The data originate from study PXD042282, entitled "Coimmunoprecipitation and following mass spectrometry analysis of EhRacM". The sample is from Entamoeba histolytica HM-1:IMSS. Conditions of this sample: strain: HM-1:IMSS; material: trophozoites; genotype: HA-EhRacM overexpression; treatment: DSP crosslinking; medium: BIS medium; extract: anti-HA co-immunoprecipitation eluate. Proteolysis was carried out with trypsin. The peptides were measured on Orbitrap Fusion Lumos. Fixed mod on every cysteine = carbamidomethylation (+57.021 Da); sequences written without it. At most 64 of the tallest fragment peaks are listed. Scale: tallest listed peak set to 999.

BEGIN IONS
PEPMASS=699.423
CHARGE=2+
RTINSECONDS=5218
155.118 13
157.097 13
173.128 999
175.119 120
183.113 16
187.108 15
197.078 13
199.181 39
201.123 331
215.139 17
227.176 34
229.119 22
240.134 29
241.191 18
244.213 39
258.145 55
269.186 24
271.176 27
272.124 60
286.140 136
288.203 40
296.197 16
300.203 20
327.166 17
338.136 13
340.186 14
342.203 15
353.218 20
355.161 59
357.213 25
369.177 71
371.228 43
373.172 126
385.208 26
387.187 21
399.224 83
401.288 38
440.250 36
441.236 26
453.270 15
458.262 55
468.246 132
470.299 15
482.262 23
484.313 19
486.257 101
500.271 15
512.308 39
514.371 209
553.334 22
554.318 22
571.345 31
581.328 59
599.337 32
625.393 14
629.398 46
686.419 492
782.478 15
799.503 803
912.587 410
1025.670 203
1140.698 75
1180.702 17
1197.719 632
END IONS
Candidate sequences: {"TVGDLILGDIILR": 0.99}
Molecular formula: C63H112N16O19
Explained intensity: 90%
Bond coverage: 11 of 12
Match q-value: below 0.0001
Source protein: Vacuolar sorting protein 26, putative (EHI_127180, C4LWZ1)
Position in protein: 158-170
Order taken from the database: T1-V2
Fragment annotation:
- 173.128: a2
- 799.503: y7
- 1197.719: y11
- 686.419: y6
- 912.587: y8
- 201.123: b2
- 514.371: y4
- 1025.670: y9
- 286.140: int. GDL
- 468.246: b5-H2O
- 373.172: b4
- 175.119: y1
- 486.257: b5
- 399.224: int. GDLI
- 1140.698: y10
- 272.124: int. VGD
- 355.161: b4-H2O
- 581.328: b6-H2O
- 258.145: b3
- 458.262: a5
- 629.398: y5
- 288.203: y2
- 199.181: int. LI-CO
- 401.288: y3
- 227.176: int. LI
- 599.337: b6
- 571.345: a6
- 240.134: b3-H2O
- 271.176: y2-NH3
- 385.208: int. VGDL
- 229.119: int. DL
- 1180.702: y11-NH3
- 183.113: b2-H2O
- 342.203: int. DLI
- 782.478: y7-NH3
- 157.097: int. VG